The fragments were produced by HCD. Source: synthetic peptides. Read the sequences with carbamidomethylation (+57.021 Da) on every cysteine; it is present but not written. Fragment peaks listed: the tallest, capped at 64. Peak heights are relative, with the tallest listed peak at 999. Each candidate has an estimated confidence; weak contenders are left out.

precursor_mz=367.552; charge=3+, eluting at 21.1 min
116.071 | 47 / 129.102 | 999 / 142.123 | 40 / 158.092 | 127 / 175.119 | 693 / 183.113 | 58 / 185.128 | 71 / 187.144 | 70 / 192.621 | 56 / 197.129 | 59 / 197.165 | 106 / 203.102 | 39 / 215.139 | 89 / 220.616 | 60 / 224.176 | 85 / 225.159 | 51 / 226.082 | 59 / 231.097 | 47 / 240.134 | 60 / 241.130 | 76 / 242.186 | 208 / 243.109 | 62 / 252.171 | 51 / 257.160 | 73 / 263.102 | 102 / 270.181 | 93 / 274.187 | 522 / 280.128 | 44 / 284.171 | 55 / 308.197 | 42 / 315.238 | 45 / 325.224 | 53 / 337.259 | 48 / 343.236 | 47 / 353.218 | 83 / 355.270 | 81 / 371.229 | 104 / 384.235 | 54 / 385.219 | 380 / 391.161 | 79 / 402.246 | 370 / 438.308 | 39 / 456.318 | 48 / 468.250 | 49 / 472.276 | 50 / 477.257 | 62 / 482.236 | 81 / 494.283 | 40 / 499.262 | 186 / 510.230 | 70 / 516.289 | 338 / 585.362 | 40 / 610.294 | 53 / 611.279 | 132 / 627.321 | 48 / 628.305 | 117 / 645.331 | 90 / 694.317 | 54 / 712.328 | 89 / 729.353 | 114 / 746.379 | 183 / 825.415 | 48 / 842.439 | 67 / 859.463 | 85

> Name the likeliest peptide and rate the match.
LKLTENQVR (confidence 0.99)

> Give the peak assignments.
y1 175.12
y2 274.19
y3-NH3 385.22
y3 402.25
y4 516.29
b2 242.19
y4-NH3 499.26
y6 746.38
y1-NH3 158.09
y5-NH3 628.31
y6-NH3 729.35
y5 645.33
internal-LT 215.14
y7 859.46
b2-H2O 224.18
b3 355.27
y2-NH3 257.16
internal-LT-CO 187.14
y7-NH3 842.44
internal-NQ 243.11
internal-LT-H2O 197.13
y3-H2O 384.24
internal-KLT-H2O 325.22
b2-NH3 225.16
internal-KLTE 472.28
b4 456.32
b3-H2O 337.26
y5-H2O 627.32
internal-KLT 343.24
internal-TE 231.10
y8 2+ 494.28
b5 585.36
internal-TE-CO 203.10
b4-H2O 438.31

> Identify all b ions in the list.
b2, b3, b4 and b5.

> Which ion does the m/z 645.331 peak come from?
m/z 645.331 = y5; the last 5 residues (ENQVR), charge 1+.

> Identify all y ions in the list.
y1, y2, y3, y4, y5, y6, y7 and y8.